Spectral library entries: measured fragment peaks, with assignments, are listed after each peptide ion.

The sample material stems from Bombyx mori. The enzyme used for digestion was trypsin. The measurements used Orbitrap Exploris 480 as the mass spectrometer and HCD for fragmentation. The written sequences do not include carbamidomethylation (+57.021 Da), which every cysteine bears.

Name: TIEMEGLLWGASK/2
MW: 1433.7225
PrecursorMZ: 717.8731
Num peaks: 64
159.092 3 W immonium
167.083 4
169.135 2
175.120 3
185.093 3
187.074 2 int EG
187.145 100 a2+
215.085 2
215.140 28 b2+
216.139 3
227.120 2
228.289 2
233.097 6 int EM-CO
234.146 7 y2+
243.083 3 int EM-H2O
243.136 4 int IE
255.114 5
261.092 4 int EM
273.125 3
283.110 3
291.136 3
300.161 2
301.118 3
303.216 2
305.184 4 y3+
312.158 1
315.148 1 int WGA
318.115 2 int MEG
326.174 2 b3-H2O+
344.184 13 b3+
357.196 2 int LWG
362.206 16 y4+
372.123 1
413.241 2 int EGLL
428.231 1 int LWGA
429.146 3
431.198 1 int MEGL
441.204 2
447.158 2 int EMEG
532.244 1
542.232 3
548.187 2
548.286 20 y5+
551.304 1
560.240 2
562.299 2
620.253 2
628.316 1
633.334 5
655.320 2
661.373 12 y6+
673.331 2
730.357 2
748.362 6
774.453 3 y7+
831.478 16 y8+
847.428 5
859.422 1
942.509 2 y9-H2O+
960.522 13 y9+
1091.563 10 y10+
1176.597 1
1202.593 3 y11-H2O+
1220.606 16 y11+
Chance of being right: 0.99

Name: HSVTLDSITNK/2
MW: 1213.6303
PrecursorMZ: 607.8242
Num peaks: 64
128.108 9
129.067 5
129.103 100 y1-H2O+
130.087 15 y1-NH3+
136.077 13
147.114 22 y1+
157.135 8
175.121 8
185.130 7
196.146 7
197.105 5 a2+
197.131 9
203.104 24
214.156 17
216.101 7
216.137 6
217.083 5
224.140 5
225.100 24 b2+
226.122 10
231.099 7
242.152 17
244.133 23 y2-NH3+
244.168 5
253.017 6
261.158 11 y2+
276.148 5
315.169 7
316.151 8 int LDS
343.200 22
345.179 7 y3-NH3+
362.206 13 y3+
442.199 5
442.275 6
455.185 5
470.704 5
484.707 5
491.300 11
506.716 5
533.242 5
541.750 6
556.319 9
557.331 6
562.328 6 y5+
590.316 7
598.829 12
653.334 7 b6+
657.363 21
658.355 10
722.351 9 b7-H2O+
740.365 9 b7+
743.409 5
770.452 17
772.429 8 y7-H2O+
835.441 5 b8-H2O+
869.528 11
871.494 9
891.486 7 y8+
973.499 6
990.552 7 y9+
998.562 14
1069.516 5
1077.587 11 y10+
1085.593 29
Chance of being right: 0.99

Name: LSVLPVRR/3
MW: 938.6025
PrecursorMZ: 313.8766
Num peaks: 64
110.072 6
112.088 3 R-NH3 immonium
115.051 2
116.071 2
120.082 26
128.108 23
129.103 25
130.067 6
130.087 16
132.081 4
136.077 3
141.104 3
147.114 27
153.140 7
159.093 10
159.114 20
169.134 4
170.061 3
173.130 7 a2+
175.120 25 y1+
181.135 100
183.151 2
185.166 4
187.088 5
187.109 13
187.145 2
193.132 4
195.088 2
201.125 4 b2+
204.135 2
209.130 14
215.140 6
227.627 2
234.146 2
246.126 14
255.662 4 y4-NH3++
258.163 4
264.176 14 y4++
271.160 3
274.120 9
278.152 3
288.206 3
296.163 8
305.673 2
320.720 8 y5++
333.196 5
353.233 4 int PVR
362.206 2
363.206 2
370.254 5 y6++
371.245 3
385.259 16
404.255 4
413.769 23 y7++
420.227 32
472.291 9
478.234 2
485.321 2
510.319 11 y4-NH3+
527.346 16 y4+
541.312 2
623.406 4 y5-NH3+
640.430 4 y5+
670.435 2
Chance of being right: 0.99

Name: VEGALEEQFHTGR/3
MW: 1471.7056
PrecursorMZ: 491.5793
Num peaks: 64
157.134 10
159.093 50
169.099 19
175.120 12 y1+
185.166 23
187.073 13
201.125 78 a2+
212.104 10
215.141 10
217.135 34
229.119 29 b2+
232.141 27 y2+
239.116 27
240.100 18 int EGA-H2O
242.153 16 int GAL
243.135 14
245.132 14
251.152 19
252.110 10
253.095 30
258.111 19 int EGA
264.134 11
270.122 100
274.121 14
283.146 88
285.136 10
286.140 12 b3+
292.133 27
303.205 14
311.138 9
333.193 42 y3+
383.207 24
405.219 9
414.219 20
420.229 23
431.244 12
455.197 13
457.192 17
467.226 10
470.252 30
484.259 11
493.264 23
546.269 16
566.292 10
617.318 32 y5+
635.322 25
640.279 12
653.327 14
656.320 11
657.311 32
669.256 20
670.246 13
745.372 16 y6+
746.381 22
747.405 12
816.326 33
848.458 20
858.433 12
874.422 22 y7+
875.427 24 y7+ 13C
986.453 10 b9-NH3+
1003.463 16 b9+
1004.468 44
1117.550 14
Chance of being right: 0.99

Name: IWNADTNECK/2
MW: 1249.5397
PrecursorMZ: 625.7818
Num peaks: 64
130.066 9
130.087 9 y1-NH3+
132.082 12
133.044 3 C(cam) immonium
136.077 48
141.103 100
147.114 14 y1+
158.095 4 int NA-CO
159.093 38 W immonium
170.062 7
175.120 9
186.089 4 int NA
187.088 18
187.109 3
195.091 3
207.089 3
214.099 3
216.100 4 int TN
218.152 7
225.101 6
227.156 4
233.094 9
234.147 4
250.121 5
253.097 3
261.089 4
269.096 3
272.178 43 a2+
278.117 10
279.678 4
284.105 9
289.136 4 y2-H2O+
300.173 21 b2+
301.133 8 int WN
307.146 25 y2+
322.116 7
322.189 7
345.145 3 int TNE
352.203 5
402.172 3
414.217 6 b3+
418.177 9 y3-H2O+
436.190 7 y3+
486.767 4
487.279 3
533.203 3 y4-NH3+
544.288 3
550.233 11 y4+
608.287 3
628.242 3
634.273 3
645.255 5
651.282 23 y5+
696.336 3
766.311 18 y6+
774.341 4
837.346 20 y7+
916.384 3
933.404 3
934.365 13 y8-NH3+
951.391 53 y8+
962.391 3
1120.442 4 y9-NH3+
1137.476 10 y9+
Chance of being right: 0.99